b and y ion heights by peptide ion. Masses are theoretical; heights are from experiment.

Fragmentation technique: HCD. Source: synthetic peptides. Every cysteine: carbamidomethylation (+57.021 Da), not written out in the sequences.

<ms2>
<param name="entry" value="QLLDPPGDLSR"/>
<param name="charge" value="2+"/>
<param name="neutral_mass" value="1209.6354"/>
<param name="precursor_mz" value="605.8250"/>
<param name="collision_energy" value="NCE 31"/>
<x>175.119 242.150 322.672 355.234 371.198 375.235 428.712 470.261 490.262 541.796 547.283 644.336 721.388 741.389 856.416 969.500</x>
<h>100 6 1 2 7 2 1 1 1 1 1 2 1 21 3 2</h>
<ann>"y1" "b2" "y6++" "b3" "y7++" "y3" "y8++" "b4" "y4" "y10++" "y5" "y6" "b7" "y7" "y8" "y9"</ann>
</ms2>

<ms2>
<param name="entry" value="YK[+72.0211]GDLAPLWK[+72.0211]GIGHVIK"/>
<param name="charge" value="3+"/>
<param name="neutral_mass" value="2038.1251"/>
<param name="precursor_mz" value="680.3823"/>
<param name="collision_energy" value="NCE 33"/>
<x>147.113 260.197 364.187 409.208 421.208 462.287 496.324 536.235 553.346 649.319 660.395 666.430 720.356 723.451 923.567 930.493 1109.647 1222.731 1319.783</x>
<h>46 20 36 13 15 17 15 21 34 16 39 16 56 100 52 26 49 15 46</h>
<ann>"y1" "y2" "b2" "b7++" "b3" "y8++" "y4" "b4" "y5" "b5" "y11++" "y6" "b6" "y7" "y8" "b8" "y9" "y10" "y11"</ann>
</ms2>

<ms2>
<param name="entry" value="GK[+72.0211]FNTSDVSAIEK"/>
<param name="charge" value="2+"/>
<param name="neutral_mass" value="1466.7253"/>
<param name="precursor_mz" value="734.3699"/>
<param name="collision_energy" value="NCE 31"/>
<x>147.113 258.145 276.155 381.206 389.239 405.213 460.277 519.256 540.254 547.309 596.796 605.801 646.377 707.336 761.404 822.363 848.436 921.431 949.484 1008.463 1063.527 1192.584 1210.595</x>
<h>17 100 9 1 6 11 6 2 1 12 4 1 13 2 8 1 20 1 14 1 24 5 34</h>
<ann>"y1" "b2" "y2" "y7++" "y3" "b3" "y4" "b4" "b10++" "y5" "b11++" "y11++" "y6" "b6" "y7" "b7" "y8" "b8" "y9" "b9" "y10" "b11" "y11"</ann>
</ms2>

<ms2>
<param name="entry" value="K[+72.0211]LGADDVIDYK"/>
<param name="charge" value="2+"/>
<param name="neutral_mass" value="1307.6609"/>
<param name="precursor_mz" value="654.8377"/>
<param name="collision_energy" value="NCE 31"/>
<x>147.113 310.176 314.207 371.229 386.198 425.203 442.266 498.238 538.287 557.293 672.320 752.383 771.388 867.409 938.447 995.468 999.499 1108.552</x>
<h>31 46 40 26 12 23 7 1 12 1 14 17 4 8 10 100 2 22</h>
<ann>"y1" "y2" "b2" "b3" "b7++" "y3" "b4" "y9++" "y4" "b5" "b6" "y6" "b7" "y7" "y8" "y9" "b9" "y10"</ann>
</ms2>

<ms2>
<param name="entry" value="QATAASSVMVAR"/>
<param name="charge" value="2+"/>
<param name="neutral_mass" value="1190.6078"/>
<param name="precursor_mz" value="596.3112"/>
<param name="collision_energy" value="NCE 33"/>
<x>175.119 200.103 246.156 301.151 345.224 443.225 476.265 575.333 662.365 749.397 820.435 891.472 992.519 1063.556</x>
<h>45 25 13 6 5 16 18 17 28 100 81 45 91 13</h>
<ann>"y1" "b2" "y2" "b3" "y3" "b5" "y4" "y5" "y6" "y7" "y8" "y9" "y10" "y11"</ann>
</ms2>